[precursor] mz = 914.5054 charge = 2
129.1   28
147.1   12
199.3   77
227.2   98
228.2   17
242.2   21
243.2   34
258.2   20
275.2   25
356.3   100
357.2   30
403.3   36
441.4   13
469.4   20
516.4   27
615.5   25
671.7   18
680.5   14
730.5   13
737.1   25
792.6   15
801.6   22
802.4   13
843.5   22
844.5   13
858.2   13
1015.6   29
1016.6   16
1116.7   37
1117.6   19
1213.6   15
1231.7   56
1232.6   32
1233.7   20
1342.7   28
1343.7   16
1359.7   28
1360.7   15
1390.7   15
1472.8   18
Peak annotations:
356.3 → b3
227.2 → b2
199.3 → a2
1231.7 → y11
1116.7 → y10
403.3 → y3
1232.6 → y11 isotope
357.2 → b3 isotope
1015.6 → y9
1342.7 → y12-NH3
129.1 → y1-H2O
1359.7 → y12
516.4 → y4
737.1 → y13^2
615.5 → y5
275.2 → y2
801.6 → y14^2
843.5 → y7
258.2 → y2-NH3
469.4 → b4
1117.6 → y10 isotope
1472.8 → y13
1016.6 → y9 isotope
1343.7 → y12-NH3 isotope
792.6 → y14-H2O^2
1213.6 → b11
1360.7 → y12 isotope
680.5 → y12^2
441.4 → a4
858.2 → y15^2
730.5 → y6
844.5 → y7 isotope
147.1 → y1
Peptide call: ILELQDTGDLDVLKQK
Confidence: 0.99
Formula: C80H138N20O28
Calculated monoisotopic mass: 1826.9989 Da
Precursor mass error: -1.5 ppm
Intensity explained: 87%
Bond coverage: 14 of 15
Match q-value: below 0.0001
Taxon: Mus musculus
Neutral mass: 1826.996 Da
Order taken from the database: G8-D9

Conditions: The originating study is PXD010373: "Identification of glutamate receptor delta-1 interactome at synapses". This sample is of Mus musculus origin. Sample conditions: strain: Swiss; material: brain synaptic membrane fraction; time: postnatal day 15; extract: immunoprecipitation, on-bead tryptic digest. Digested with trypsin. MS/MS on Orbitrap Fusion Lumos, fragmentation by HCD. Expect fragment mass errors of up to 0.5 m/z.